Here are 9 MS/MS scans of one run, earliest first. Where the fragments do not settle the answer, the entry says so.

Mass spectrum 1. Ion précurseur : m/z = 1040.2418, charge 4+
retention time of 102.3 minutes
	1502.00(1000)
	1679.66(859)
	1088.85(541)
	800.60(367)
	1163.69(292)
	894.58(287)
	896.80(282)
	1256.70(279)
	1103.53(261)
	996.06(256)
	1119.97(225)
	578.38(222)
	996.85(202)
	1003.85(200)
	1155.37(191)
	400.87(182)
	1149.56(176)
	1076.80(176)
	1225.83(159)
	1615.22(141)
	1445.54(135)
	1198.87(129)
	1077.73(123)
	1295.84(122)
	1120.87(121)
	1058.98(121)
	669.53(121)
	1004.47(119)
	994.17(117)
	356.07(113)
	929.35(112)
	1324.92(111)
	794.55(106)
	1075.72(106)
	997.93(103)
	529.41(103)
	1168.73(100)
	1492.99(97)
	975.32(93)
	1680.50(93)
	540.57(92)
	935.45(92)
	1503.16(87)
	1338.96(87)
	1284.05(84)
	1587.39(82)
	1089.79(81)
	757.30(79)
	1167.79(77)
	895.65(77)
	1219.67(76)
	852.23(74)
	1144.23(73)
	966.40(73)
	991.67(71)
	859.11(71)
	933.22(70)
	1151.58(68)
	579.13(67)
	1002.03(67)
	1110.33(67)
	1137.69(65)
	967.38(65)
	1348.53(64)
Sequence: ALPEEEPQPSAPAQEAGYSTLAQSHPSDLPEEPSSPQER via the M+1 peak [50%]; alternatively ALPEEEPQPSAPAQ(deam)EAGYSTLAQSHPSDLPEEPSSPQER [20%]; alternatively ALPEEEPQPSAPAQEAGYSTLAQ(deam)SHPSDLPEEPSSPQER [10%]; alternatively something else [20%]
Fragment matches for the leading candidate:
	1502.00(1000) (b29 2+)
	1679.66(859) (b32 2+)
	1088.85(541) (y31 3+)
	800.60(367) (y7)
	1163.69(292) (y33 3+)
	894.58(287) (b8)
	896.80(282) (none)
	1256.70(279) (y23 2+)
	1103.53(261) (none)
	996.06(256) (y18 2+)
	1119.97(225) (b22 2+)
	578.38(222) (y10 2+)
	996.85(202) (none)
	1003.85(200) (y28 3+)
	1155.37(191) (y10)
	400.87(182) (y7 2+)
	1149.56(176) (b11)
	1076.80(176) (none)
	1225.83(159) (none)
	1615.22(141) (b31 2+)
	1445.54(135) (b28 2+ or b14)
	1198.87(129) (none)
	1077.73(123) (none)
	1295.84(122) (b25 2+)
	1120.87(121) (none)
	1058.98(121) (none)
	669.53(121) (b6)
	1004.47(119) (none)
	994.17(117) (none)
	356.07(113) (none)
	929.35(112) (y8)
	1324.92(111) (none)
	794.55(106) (none)
	1075.72(106) (none)
	997.93(103) (none)
	529.41(103) (y4)
	1168.73(100) (none)
	1492.99(97) (b29-H2O 2+)
	975.32(93) (none)
	1680.50(93) (none)
	540.57(92) (none)
	935.45(92) (none)
	1503.16(87) (none)
	1338.96(87) (none)
	1284.05(84) (none)
	1587.39(82) (none)
	1089.79(81) (none)
	757.30(79) (none)
	1167.79(77) (none)
	895.65(77) (b8 M+1)
	1219.67(76) (none)
	852.23(74) (none)
	1144.23(73) (none)
	966.40(73) (none)
	991.67(71) (b9)
	859.11(71) (none)
	933.22(70) (none)
	1151.58(68) (none)
	579.13(67) (none)
	1002.03(67) (none)
	1110.33(67) (none)
	1137.69(65) (none)
	967.38(65) (none)
	1348.53(64) (none)

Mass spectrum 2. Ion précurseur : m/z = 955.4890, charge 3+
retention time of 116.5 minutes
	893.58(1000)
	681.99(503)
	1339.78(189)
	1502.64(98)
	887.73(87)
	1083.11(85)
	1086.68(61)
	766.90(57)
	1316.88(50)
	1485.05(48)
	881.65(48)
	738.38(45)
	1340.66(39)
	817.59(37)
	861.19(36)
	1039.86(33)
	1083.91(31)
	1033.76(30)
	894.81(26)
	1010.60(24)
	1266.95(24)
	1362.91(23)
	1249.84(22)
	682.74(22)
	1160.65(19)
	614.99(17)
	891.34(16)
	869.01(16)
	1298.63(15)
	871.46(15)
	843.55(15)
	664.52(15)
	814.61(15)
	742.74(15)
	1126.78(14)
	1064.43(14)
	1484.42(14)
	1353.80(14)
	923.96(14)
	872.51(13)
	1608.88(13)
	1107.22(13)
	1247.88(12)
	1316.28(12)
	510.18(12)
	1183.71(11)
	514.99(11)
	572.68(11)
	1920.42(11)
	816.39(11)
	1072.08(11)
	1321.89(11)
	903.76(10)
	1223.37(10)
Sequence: SVPSETVVEESSTGLPPVTDEN(deam)HIIVK [75%]; alternatively something else [25%]
Fragment matches:
	893.58(1000) (y25 3+)
	681.99(503) (y12 2+)
	1339.78(189) (y25 2+)
	1502.64(98) (b15)
	887.73(87) (y25-H2O 3+)
	1083.11(85) (y20 2+)
	1086.68(61) (none)
	766.90(57) (y14 2+)
	1316.88(50) (none)
	1485.05(48) (none)
	881.65(48) (none)
	738.38(45) (y13 2+)
	1340.66(39) (none)
	817.59(37) (y15 2+)
	861.19(36) (none)
	1039.86(33) (none)
	1083.91(31) (none)
	1033.76(30) (y19 2+)
	894.81(26) (none)
	1010.60(24) (none)
	1266.95(24) (none)
	1362.91(23) (y12)
	1249.84(22) (none)
	682.74(22) (none)
	1160.65(19) (none)
	614.99(17) (none)
	891.34(16) (none)
	869.01(16) (none)
	1298.63(15) (none)
	871.46(15) (none)
	843.55(15) (none)
	664.52(15) (none)
	814.61(15) (none)
	742.74(15) (none)
	1126.78(14) (none)
	1064.43(14) (none)
	1484.42(14) (none)
	1353.80(14) (none)
	923.96(14) (none)
	872.51(13) (none)
	1608.88(13) (none)
	1107.22(13) (none)
	1247.88(12) (none)
	1316.28(12) (none)
	510.18(12) (none)
	1183.71(11) (none)
	514.99(11) (none)
	572.68(11) (none)
	1920.42(11) (none)
	816.39(11) (none)
	1072.08(11) (none)
	1321.89(11) (none)
	903.76(10) (none)
	1223.37(10) (none)

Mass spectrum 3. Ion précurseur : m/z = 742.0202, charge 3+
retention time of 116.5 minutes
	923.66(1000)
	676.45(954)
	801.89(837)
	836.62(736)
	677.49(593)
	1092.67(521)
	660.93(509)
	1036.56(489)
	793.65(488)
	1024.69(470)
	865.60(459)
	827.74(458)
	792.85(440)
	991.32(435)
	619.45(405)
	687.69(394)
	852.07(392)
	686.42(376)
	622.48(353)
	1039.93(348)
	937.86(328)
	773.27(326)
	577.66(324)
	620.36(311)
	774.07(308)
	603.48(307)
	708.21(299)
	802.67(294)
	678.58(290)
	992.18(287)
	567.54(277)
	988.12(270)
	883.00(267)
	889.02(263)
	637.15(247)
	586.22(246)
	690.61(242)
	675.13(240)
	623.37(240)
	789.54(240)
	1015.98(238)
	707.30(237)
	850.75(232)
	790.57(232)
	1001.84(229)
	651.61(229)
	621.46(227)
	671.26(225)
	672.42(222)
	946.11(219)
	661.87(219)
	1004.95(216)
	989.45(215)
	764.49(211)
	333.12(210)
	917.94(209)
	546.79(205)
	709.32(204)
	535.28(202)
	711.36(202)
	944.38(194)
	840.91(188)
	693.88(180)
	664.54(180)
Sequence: QSN(deam)SKYAASSYLSLTSSDWK [60%]; alternatively Q(deam)SNSKYAASSYLSLTSSDWK [25%]; alternatively something else [15%]
The fragments leave the site open.
Fragment matches for the leading candidate:
	923.66(1000) (y8)
	676.45(954) (none)
	801.89(837) (b15 2+)
	836.62(736) (y7)
	677.49(593) (none)
	1092.67(521) (none)
	660.93(509) (none)
	1036.56(489) (y9)
	793.65(488) (none)
	1024.69(470) (none)
	865.60(459) (none)
	827.74(458) (none)
	792.85(440) (none)
	991.32(435) (none)
	619.45(405) (none)
	687.69(394) (y12 2+)
	852.07(392) (none)
	686.42(376) (none)
	622.48(353) (y5)
	1039.93(348) (b19 2+)
	937.86(328) (none)
	773.27(326) (none)
	577.66(324) (none)
	620.36(311) (none)
	774.07(308) (none)
	603.48(307) (none)
	708.21(299) (none)
	802.67(294) (none)
	678.58(290) (none)
	992.18(287) (none)
	567.54(277) (none)
	988.12(270) (none)
	883.00(267) (none)
	889.02(263) (b17 2+)
	637.15(247) (none)
	586.22(246) (none)
	690.61(242) (none)
	675.13(240) (none)
	623.37(240) (none)
	789.54(240) (none)
	1015.98(238) (none)
	707.30(237) (none)
	850.75(232) (none)
	790.57(232) (none)
	1001.84(229) (none)
	651.61(229) (b12 2+)
	621.46(227) (none)
	671.26(225) (none)
	672.42(222) (none)
	946.11(219) (none)
	661.87(219) (none)
	1004.95(216) (none)
	989.45(215) (none)
	764.49(211) (none)
	333.12(210) (none)
	917.94(209) (none)
	546.79(205) (none)
	709.32(204) (none)
	535.28(202) (y4)
	711.36(202) (none)
	944.38(194) (none)
	840.91(188) (none)
	693.88(180) (none)
	664.54(180) (none)

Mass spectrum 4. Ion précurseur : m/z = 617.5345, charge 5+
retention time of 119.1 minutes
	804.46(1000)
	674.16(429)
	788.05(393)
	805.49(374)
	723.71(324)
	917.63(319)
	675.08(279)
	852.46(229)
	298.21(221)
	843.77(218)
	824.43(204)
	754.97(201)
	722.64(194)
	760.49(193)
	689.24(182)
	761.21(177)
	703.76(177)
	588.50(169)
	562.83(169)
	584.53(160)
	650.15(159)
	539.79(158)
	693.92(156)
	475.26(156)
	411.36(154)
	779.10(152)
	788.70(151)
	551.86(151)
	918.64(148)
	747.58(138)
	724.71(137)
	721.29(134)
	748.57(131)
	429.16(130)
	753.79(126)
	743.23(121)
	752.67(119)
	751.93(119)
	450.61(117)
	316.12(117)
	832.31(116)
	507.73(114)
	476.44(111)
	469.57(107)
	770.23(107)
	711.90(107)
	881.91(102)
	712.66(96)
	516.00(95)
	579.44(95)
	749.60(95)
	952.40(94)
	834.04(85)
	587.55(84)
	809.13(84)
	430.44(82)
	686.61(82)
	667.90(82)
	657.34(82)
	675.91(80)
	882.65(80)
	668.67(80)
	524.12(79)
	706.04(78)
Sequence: PVDLSKWSGPLSLQEVDERPQHPLQVK via the M+1 peak [50%]; alternatively PVDLSKWSGPLSLQ(deam)EVDERPQHPLQVK [10%]; alternatively PVDLSKWSGPLSLQEVDERPQ(deam)HPLQVK [10%]; alternatively something else [30%]
Fragment matches for the leading candidate:
	804.46(1000) (none)
	674.16(429) (y11 2+)
	788.05(393) (y13 2+)
	805.49(374) (none)
	723.71(324) (y12 2+)
	917.63(319) (b17-H2O 2+)
	675.08(279) (none)
	852.46(229) (none)
	298.21(221) (none)
	843.77(218) (none)
	824.43(204) (none)
	754.97(201) (b14 2+)
	722.64(194) (none)
	760.49(193) (none)
	689.24(182) (none)
	761.21(177) (none)
	703.76(177) (none)
	588.50(169) (none)
	562.83(169) (none)
	584.53(160) (y5)
	650.15(159) (none)
	539.79(158) (none)
	693.92(156) (none)
	475.26(156) (none)
	411.36(154) (none)
	779.10(152) (none)
	788.70(151) (none)
	551.86(151) (none)
	918.64(148) (none)
	747.58(138) (none)
	724.71(137) (none)
	721.29(134) (y6)
	748.57(131) (none)
	429.16(130) (none)
	753.79(126) (none)
	743.23(121) (none)
	752.67(119) (none)
	751.93(119) (none)
	450.61(117) (none)
	316.12(117) (none)
	832.31(116) (none)
	507.73(114) (none)
	476.44(111) (none)
	469.57(107) (none)
	770.23(107) (none)
	711.90(107) (none)
	881.91(102) (none)
	712.66(96) (none)
	516.00(95) (none)
	579.44(95) (none)
	749.60(95) (none)
	952.40(94) (b9-H2O or y16 2+)
	834.04(85) (none)
	587.55(84) (none)
	809.13(84) (none)
	430.44(82) (none)
	686.61(82) (none)
	667.90(82) (none)
	657.34(82) (none)
	675.91(80) (none)
	882.65(80) (none)
	668.67(80) (none)
	524.12(79) (none)
	706.04(78) (none)

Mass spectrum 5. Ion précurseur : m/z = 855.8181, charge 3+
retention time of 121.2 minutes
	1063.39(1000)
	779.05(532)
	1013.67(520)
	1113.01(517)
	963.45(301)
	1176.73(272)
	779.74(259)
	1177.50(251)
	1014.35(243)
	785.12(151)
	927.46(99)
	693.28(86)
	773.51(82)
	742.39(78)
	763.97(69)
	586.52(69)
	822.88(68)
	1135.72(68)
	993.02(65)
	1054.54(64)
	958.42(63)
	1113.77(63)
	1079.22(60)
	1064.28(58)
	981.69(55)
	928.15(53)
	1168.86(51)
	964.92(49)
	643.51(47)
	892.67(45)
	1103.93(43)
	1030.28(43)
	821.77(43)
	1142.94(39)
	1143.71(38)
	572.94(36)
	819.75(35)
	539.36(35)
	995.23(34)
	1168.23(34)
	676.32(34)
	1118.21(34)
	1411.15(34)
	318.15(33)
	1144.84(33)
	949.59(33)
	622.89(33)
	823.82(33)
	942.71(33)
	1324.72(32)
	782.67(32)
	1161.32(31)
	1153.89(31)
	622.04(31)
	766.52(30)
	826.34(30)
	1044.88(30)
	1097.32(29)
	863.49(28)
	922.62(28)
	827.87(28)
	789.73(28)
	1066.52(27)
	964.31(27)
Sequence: IVQVVTAEAVAVLKGEQEKEAQPK via the M+1 peak [45%]; alternatively IVQVVTAEAVAVLKGEQ(deam)EKEAQPK [30%]; alternatively IVQVVTAEAVAVLKGEQEKEAQ(deam)PK [25%]
The extra dalton could be deamidation or an isotope peak.
Fragment matches for the leading candidate:
	1063.39(1000) (y20 2+)
	779.05(532) (y22-H2O 3+)
	1013.67(520) (y19 2+)
	1113.01(517) (y21 2+)
	963.45(301) (y18 2+)
	1176.73(272) (y22 2+)
	779.74(259) (none)
	1177.50(251) (none)
	1014.35(243) (none)
	785.12(151) (y22 3+)
	927.46(99) (y17 2+)
	693.28(86) (y12 2+ or b7-H2O)
	773.51(82) (none)
	742.39(78) (none)
	763.97(69) (none)
	586.52(69) (none)
	822.88(68) (none)
	1135.72(68) (none)
	993.02(65) (none)
	1054.54(64) (none)
	958.42(63) (none)
	1113.77(63) (none)
	1079.22(60) (none)
	1064.28(58) (none)
	981.69(55) (none)
	928.15(53) (none)
	1168.86(51) (none)
	964.92(49) (none)
	643.51(47) (none)
	892.67(45) (none)
	1103.93(43) (none)
	1030.28(43) (none)
	821.77(43) (none)
	1142.94(39) (none)
	1143.71(38) (none)
	572.94(36) (none)
	819.75(35) (none)
	539.36(35) (b5)
	995.23(34) (none)
	1168.23(34) (none)
	676.32(34) (none)
	1118.21(34) (none)
	1411.15(34) (none)
	318.15(33) (none)
	1144.84(33) (none)
	949.59(33) (none)
	622.89(33) (none)
	823.82(33) (none)
	942.71(33) (none)
	1324.72(32) (none)
	782.67(32) (none)
	1161.32(31) (b22 2+)
	1153.89(31) (none)
	622.04(31) (none)
	766.52(30) (none)
	826.34(30) (none)
	1044.88(30) (none)
	1097.32(29) (b21 2+)
	863.49(28) (none)
	922.62(28) (none)
	827.87(28) (none)
	789.73(28) (none)
	1066.52(27) (none)
	964.31(27) (none)

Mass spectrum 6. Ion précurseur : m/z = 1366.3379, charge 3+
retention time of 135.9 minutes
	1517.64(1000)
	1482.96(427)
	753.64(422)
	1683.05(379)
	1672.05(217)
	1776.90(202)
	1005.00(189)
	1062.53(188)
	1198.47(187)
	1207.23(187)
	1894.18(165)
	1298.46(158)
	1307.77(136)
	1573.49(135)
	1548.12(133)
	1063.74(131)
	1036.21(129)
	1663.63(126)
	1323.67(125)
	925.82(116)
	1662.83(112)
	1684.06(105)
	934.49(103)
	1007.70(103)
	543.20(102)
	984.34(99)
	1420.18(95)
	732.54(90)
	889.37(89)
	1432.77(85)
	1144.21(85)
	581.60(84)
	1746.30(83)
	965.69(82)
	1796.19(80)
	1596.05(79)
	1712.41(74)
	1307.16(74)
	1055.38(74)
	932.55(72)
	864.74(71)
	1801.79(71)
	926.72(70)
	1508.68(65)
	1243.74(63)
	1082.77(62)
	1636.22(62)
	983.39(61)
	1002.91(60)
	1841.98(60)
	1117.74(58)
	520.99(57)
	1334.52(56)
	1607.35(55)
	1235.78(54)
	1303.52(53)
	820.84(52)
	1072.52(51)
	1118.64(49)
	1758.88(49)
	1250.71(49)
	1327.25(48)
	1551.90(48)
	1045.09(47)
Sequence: ADVQMEFIQPPKEESQETPDISITPSDVTEPLPEAAR via the M+2 peak [90%]
Fragment matches:
	1517.64(1000) (y28 2+)
	1482.96(427) (y14)
	753.64(422) (y7)
	1683.05(379) (y16)
	1672.05(217) (b30 2+)
	1776.90(202) (b32 2+)
	1005.00(189) (y19 2+)
	1062.53(188) (b9)
	1198.47(187) (none)
	1207.23(187) (b21 2+)
	1894.18(165) (none)
	1298.46(158) (none)
	1307.77(136) (none)
	1573.49(135) (none)
	1548.12(133) (b28-H2O 2+)
	1063.74(131) (none)
	1036.21(129) (none)
	1663.63(126) (none)
	1323.67(125) (none)
	925.82(116) (none)
	1662.83(112) (b30-H2O 2+)
	1684.06(105) (y16 M+1)
	934.49(103) (b8)
	1007.70(103) (none)
	543.20(102) (y5)
	984.34(99) (none)
	1420.18(95) (y26 2+)
	732.54(90) (none)
	889.37(89) (none)
	1432.77(85) (none)
	1144.21(85) (none)
	581.60(84) (none)
	1746.30(83) (none)
	965.69(82) (y9-H2O)
	1796.19(80) (y17)
	1596.05(79) (y15)
	1712.41(74) (none)
	1307.16(74) (b23 2+)
	1055.38(74) (y20 2+)
	932.55(72) (none)
	864.74(71) (none)
	1801.79(71) (none)
	926.72(70) (none)
	1508.68(65) (none)
	1243.74(63) (none)
	1082.77(62) (y10)
	1636.22(62) (none)
	983.39(61) (none)
	1002.91(60) (none)
	1841.98(60) (none)
	1117.74(58) (none)
	520.99(57) (none)
	1334.52(56) (none)
	1607.35(55) (b29 2+)
	1235.78(54) (none)
	1303.52(53) (none)
	820.84(52) (none)
	1072.52(51) (none)
	1118.64(49) (none)
	1758.88(49) (none)
	1250.71(49) (b22 2+)
	1327.25(48) (none)
	1551.90(48) (none)
	1045.09(47) (none)

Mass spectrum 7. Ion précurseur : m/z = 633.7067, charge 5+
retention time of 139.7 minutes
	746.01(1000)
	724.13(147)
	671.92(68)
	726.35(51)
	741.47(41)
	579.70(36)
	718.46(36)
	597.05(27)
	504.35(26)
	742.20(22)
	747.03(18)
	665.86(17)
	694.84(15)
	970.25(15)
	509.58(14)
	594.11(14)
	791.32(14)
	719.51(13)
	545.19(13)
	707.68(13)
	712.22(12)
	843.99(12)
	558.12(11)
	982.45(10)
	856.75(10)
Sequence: AISPDKDNFYFEVKDDFDFGTMGHVIR via the M+1 peak [35%]; alternatively something else [65%]
Fragment matches:
	746.01(1000) (none)
	724.13(147) (none)
	671.92(68) (y17 3+)
	726.35(51) (y18 3+)
	741.47(41) (none)
	579.70(36) (y15 3+)
	718.46(36) (none)
	597.05(27) (none)
	504.35(26) (none)
	742.20(22) (none)
	747.03(18) (none)
	665.86(17) (none)
	694.84(15) (none)
	970.25(15) (none)
	509.58(14) (none)
	594.11(14) (none)
	791.32(14) (none)
	719.51(13) (none)
	545.19(13) (none)
	707.68(13) (none)
	712.22(12) (none)
	843.99(12) (none)
	558.12(11) (none)
	982.45(10) (none)
	856.75(10) (none)

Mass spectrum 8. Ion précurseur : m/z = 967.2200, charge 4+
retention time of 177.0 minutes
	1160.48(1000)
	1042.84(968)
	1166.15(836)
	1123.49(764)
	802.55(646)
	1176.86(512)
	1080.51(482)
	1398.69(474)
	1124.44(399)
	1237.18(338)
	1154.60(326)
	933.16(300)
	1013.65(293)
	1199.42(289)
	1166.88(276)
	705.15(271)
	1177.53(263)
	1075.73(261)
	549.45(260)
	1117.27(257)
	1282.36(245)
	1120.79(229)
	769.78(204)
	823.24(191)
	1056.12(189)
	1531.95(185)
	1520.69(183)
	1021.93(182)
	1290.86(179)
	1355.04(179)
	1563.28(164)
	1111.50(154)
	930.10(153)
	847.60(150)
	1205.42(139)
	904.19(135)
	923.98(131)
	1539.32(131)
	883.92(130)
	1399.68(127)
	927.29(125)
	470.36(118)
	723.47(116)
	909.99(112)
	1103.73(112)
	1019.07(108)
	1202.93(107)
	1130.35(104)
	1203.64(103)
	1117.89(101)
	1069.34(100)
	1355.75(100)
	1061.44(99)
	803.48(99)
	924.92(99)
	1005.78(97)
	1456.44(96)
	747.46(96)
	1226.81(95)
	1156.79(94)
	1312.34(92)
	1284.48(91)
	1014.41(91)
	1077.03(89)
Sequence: VGNVQELSELSEQVLETLHDAMHETLC(cam)PGVTDVSK via the M+1 peak [40%]; alternatively VGN(deam)VQELSELSEQVLETLHDAMHETLC(cam)PGVTDVSK [25%]; alternatively VGNVQ(deam)ELSELSEQVLETLHDAMHETLC(cam)PGVTDVSK [15%]; alternatively something else [20%]
Fragment matches for the leading candidate:
	1160.48(1000) (none)
	1042.84(968) (y28 3+)
	1166.15(836) (y31 3+)
	1123.49(764) (y30 3+)
	802.55(646) (y8)
	1176.86(512) (y11)
	1080.51(482) (y29 3+)
	1398.69(474) (y25 2+)
	1124.44(399) (none)
	1237.18(338) (y33 3+)
	1154.60(326) (none)
	933.16(300) (none)
	1013.65(293) (none)
	1199.42(289) (none)
	1166.88(276) (none)
	705.15(271) (none)
	1177.53(263) (y21 2+)
	1075.73(261) (y10)
	549.45(260) (y5)
	1117.27(257) (none)
	1282.36(245) (none)
	1120.79(229) (y20 2+)
	769.78(204) (none)
	823.24(191) (y15 2+)
	1056.12(189) (y19 2+)
	1531.95(185) (none)
	1520.69(183) (none)
	1021.93(182) (none)
	1290.86(179) (y23 2+)
	1355.04(179) (none)
	1563.28(164) (y28 2+)
	1111.50(154) (none)
	930.10(153) (none)
	847.60(150) (none)
	1205.42(139) (none)
	904.19(135) (y24 3+)
	923.98(131) (none)
	1539.32(131) (none)
	883.92(130) (none)
	1399.68(127) (none)
	927.29(125) (none)
	470.36(118) (a5)
	723.47(116) (b7-NH3)
	909.99(112) (none)
	1103.73(112) (none)
	1019.07(108) (none)
	1202.93(107) (none)
	1130.35(104) (none)
	1203.64(103) (none)
	1117.89(101) (none)
	1069.34(100) (none)
	1355.75(100) (none)
	1061.44(99) (none)
	803.48(99) (y8 M+1)
	924.92(99) (none)
	1005.78(97) (y18 2+)
	1456.44(96) (none)
	747.46(96) (none)
	1226.81(95) (y22 2+)
	1156.79(94) (b11)
	1312.34(92) (none)
	1284.48(91) (none)
	1014.41(91) (none)
	1077.03(89) (none)

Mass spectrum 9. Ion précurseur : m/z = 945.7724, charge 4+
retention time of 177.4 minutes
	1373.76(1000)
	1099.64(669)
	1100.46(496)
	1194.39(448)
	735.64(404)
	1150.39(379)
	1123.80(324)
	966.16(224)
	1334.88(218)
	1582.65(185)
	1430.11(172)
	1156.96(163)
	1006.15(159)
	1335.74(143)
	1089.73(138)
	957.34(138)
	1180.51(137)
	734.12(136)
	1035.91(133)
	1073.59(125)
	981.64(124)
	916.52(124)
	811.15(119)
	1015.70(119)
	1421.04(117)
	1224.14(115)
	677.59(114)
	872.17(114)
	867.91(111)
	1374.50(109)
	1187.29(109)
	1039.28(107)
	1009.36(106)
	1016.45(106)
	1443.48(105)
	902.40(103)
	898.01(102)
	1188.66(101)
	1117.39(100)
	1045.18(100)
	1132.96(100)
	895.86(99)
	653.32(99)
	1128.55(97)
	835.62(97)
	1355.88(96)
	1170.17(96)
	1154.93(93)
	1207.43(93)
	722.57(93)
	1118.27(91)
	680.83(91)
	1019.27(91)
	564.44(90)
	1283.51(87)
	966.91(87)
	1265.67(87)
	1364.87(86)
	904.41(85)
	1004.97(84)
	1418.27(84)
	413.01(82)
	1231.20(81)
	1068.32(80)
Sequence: SLLVTLASHLPSDFTPAVHASLDKFLANVSTVLTSK [90%]
Precursor mass error: +2.5 ppm
Fragment matches:
	1373.76(1000) (none)
	1099.64(669) (y21 2+)
	1100.46(496) (none)
	1194.39(448) (y34 3+)
	735.64(404) (y7)
	1150.39(379) (y22 2+)
	1123.80(324) (none)
	966.16(224) (y18 2+)
	1334.88(218) (b13)
	1582.65(185) (none)
	1430.11(172) (y27 2+)
	1156.96(163) (none)
	1006.15(159) (none)
	1335.74(143) (b13 M+1)
	1089.73(138) (none)
	957.34(138) (none)
	1180.51(137) (none)
	734.12(136) (none)
	1035.91(133) (b10)
	1073.59(125) (none)
	981.64(124) (none)
	916.52(124) (none)
	811.15(119) (none)
	1015.70(119) (y19 2+)
	1421.04(117) (none)
	1224.14(115) (y23 2+)
	677.59(114) (none)
	872.17(114) (none)
	867.91(111) (none)
	1374.50(109) (none)
	1187.29(109) (b23 2+)
	1039.28(107) (none)
	1009.36(106) (none)
	1016.45(106) (none)
	1443.48(105) (none)
	902.40(103) (none)
	898.01(102) (none)
	1188.66(101) (none)
	1117.39(100) (none)
	1045.18(100) (none)
	1132.96(100) (b11 or y11)
	895.86(99) (none)
	653.32(99) (none)
	1128.55(97) (none)
	835.62(97) (none)
	1355.88(96) (none)
	1170.17(96) (none)
	1154.93(93) (none)
	1207.43(93) (none)
	722.57(93) (none)
	1118.27(91) (none)
	680.83(91) (none)
	1019.27(91) (none)
	564.44(90) (none)
	1283.51(87) (none)
	966.91(87) (none)
	1265.67(87) (none)
	1364.87(86) (none)
	904.41(85) (none)
	1004.97(84) (none)
	1418.27(84) (none)
	413.01(82) (none)
	1231.20(81) (none)
	1068.32(80) (none)

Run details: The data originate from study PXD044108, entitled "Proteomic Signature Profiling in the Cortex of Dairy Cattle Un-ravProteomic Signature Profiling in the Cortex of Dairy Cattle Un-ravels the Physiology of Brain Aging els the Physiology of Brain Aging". organism=Bos taurus. Conditions of this sample: material: brain cortex; health: healthy; treatment: aged (16-24 years). Enzymatic digestion was performed using trypsin. Instrument used: LTQ Orbitrap. Fragmentation used: CID. Fragment tolerance: 0.5 m/z.